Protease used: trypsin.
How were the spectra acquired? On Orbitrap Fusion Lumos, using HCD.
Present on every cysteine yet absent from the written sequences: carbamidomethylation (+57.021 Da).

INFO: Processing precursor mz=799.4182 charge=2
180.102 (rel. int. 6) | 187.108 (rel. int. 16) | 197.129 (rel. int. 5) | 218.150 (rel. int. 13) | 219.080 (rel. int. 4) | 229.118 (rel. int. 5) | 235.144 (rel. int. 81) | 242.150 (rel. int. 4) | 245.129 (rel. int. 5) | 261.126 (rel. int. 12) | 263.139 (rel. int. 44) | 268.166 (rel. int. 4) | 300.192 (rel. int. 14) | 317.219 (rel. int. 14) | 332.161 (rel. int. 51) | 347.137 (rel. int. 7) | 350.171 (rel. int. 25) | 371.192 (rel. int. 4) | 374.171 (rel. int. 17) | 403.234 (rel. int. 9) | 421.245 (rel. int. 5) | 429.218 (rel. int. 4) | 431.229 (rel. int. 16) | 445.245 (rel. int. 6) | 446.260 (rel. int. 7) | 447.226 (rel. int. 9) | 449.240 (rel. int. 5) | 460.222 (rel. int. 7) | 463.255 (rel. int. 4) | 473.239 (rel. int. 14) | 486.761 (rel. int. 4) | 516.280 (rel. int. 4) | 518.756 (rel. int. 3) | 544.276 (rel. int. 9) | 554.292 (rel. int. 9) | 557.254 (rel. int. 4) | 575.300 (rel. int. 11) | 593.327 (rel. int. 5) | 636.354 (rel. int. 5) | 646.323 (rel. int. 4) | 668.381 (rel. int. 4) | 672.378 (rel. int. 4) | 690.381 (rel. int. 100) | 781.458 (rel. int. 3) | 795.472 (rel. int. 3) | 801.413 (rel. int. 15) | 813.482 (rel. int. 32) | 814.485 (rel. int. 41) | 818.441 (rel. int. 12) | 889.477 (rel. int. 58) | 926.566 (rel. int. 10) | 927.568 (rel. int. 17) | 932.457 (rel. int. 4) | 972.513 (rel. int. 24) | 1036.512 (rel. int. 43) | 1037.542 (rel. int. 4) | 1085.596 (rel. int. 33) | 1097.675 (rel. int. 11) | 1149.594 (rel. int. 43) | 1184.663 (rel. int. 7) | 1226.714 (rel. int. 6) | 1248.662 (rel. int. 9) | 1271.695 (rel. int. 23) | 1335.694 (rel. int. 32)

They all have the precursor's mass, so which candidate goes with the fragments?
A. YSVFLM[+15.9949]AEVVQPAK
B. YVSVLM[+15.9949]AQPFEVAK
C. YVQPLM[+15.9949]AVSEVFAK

Option B, YVSVLM[+15.9949]AQPFEVAK. Matched b and y ions by option: 4 for A, 17 for B and 4 for C.

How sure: high
Labelled peaks:
690.38	y6
235.14	a2
889.48	y8
332.16	b3-18
263.14	b2
1036.51	y9
1149.59	y10
1085.60	y10-64
1335.69	y12
350.17	b3
972.51	y9-64
1271.70	y12-64
374.17	internal-PFE
187.11	internal-VS
431.23	b4-18
801.41	y7-17
473.24	internal-PFEV
317.22	y3
300.19	y3-17
218.15	y2
261.13	internal-LM[+15.9949]
818.44	y7
575.30	y10^2
544.28	internal-PFEVA
1248.66	y11
447.23	internal-SVLM[+15.9949]
347.14	internal-M[+15.9949]AQ
460.22	internal-LM[+15.9949]AQ
1184.66	y11-64
446.26	y4
445.25	y8^2
593.33	y5
229.12	internal-EV
421.25	a4
245.13	b2-18
449.24	b4
486.76	y9-64^2
672.38	y6-18
219.08	internal-M[+15.9949]A
518.76	y9^2
Probably mixed in: AAVEEGILPGGGTALIK, charge 2, m/z 798.45; its peaks: b3 242.15, b4 371.19, b6 557.25, y9 813.48, y10 926.57